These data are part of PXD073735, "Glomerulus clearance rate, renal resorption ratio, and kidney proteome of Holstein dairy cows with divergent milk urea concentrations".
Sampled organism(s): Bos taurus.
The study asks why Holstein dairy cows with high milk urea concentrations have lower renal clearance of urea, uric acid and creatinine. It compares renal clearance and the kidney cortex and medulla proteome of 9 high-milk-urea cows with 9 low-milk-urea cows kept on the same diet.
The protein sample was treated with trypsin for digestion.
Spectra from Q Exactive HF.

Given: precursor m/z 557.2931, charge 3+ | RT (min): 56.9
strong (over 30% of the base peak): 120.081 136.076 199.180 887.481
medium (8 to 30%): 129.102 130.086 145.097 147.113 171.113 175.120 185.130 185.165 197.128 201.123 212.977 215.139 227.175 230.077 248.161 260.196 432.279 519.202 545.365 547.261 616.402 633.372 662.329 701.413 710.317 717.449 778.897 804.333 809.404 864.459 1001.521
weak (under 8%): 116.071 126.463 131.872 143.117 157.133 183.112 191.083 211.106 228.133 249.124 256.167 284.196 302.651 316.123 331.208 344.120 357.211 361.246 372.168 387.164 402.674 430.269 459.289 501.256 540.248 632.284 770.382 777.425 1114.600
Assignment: INDNVLHSAFEVGVR
Estimated probability: 0.99
Modified residues: none; Chemical formula: C73H116N22O23; Monoisotopic mass: 1668.8584 Da; Protein: GDP-L-fucose synthase (GFUS, A0A3Q1M2A1); Residues: 189-203; Precursor neutral mass: 1668.857 Da; Order not shown by the fragments: D3-V5, A9-E11, G13-V14
Annotation:
F immonium: 120.08
y1+: 175.12
b2-NH3+: 211.11
b2+: 228.13
int(VGV): 256.17
y3+: 331.21
int(NDN): 344.12
y4+: 430.27
y9++: 501.26
y14-NH3++: 770.38
y7+: 777.43
y14++: 778.90
y8+: 864.46
y9+: 1001.52
y10+: 1114.60